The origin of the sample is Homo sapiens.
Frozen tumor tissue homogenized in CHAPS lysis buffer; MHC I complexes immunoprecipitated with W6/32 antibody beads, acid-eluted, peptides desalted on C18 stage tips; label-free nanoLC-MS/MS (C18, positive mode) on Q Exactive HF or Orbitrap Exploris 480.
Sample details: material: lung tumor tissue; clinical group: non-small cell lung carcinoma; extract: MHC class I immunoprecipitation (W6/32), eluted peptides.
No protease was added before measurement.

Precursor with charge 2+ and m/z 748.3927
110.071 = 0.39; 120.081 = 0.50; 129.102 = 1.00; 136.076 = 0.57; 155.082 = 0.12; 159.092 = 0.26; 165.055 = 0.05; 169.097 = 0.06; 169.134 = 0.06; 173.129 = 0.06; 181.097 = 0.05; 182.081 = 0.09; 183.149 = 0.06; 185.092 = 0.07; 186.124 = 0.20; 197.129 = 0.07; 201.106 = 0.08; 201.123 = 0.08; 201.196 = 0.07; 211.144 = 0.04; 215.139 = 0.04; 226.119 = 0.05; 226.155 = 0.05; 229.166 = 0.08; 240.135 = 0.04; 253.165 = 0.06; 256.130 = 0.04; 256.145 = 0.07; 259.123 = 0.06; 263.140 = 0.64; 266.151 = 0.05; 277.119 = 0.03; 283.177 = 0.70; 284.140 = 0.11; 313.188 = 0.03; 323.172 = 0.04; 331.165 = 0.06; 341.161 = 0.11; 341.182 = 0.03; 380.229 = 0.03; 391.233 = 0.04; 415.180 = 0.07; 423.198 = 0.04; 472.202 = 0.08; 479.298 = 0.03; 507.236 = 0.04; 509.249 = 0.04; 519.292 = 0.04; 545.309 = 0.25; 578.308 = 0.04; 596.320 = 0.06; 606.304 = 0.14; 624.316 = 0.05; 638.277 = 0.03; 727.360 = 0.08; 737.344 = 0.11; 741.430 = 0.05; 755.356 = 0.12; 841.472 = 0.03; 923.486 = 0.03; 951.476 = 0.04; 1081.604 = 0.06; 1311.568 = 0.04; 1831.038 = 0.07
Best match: MPWGPSVPVPGKPF (strong)
Precursor mass error: +1.0 ppm
Matched intensity: 44%
Backbone bonds with an ion: 6 of 13
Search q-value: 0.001
Species: Homo sapiens
Peak annotations: 120.081 (immonium F); 159.092 (immonium W); 201.106 (a2); 263.140 (y2); 283.177 (PGK internal); 341.161 (PWG internal); 341.182 (GPSV internal); 380.229 (PGKP internal); 391.233 (y3); 415.180 (b3); 472.202 (b4); 479.298 (PVPGK internal); 545.309 (y5); 624.316 (PWGPSV internal); 638.277 (b6-H2O); 727.360 (a7); 737.344 (b7-H2O); 741.430 (y7); 755.356 (b7); 923.486 (a9); 951.476 (b9); 1081.604 (y11)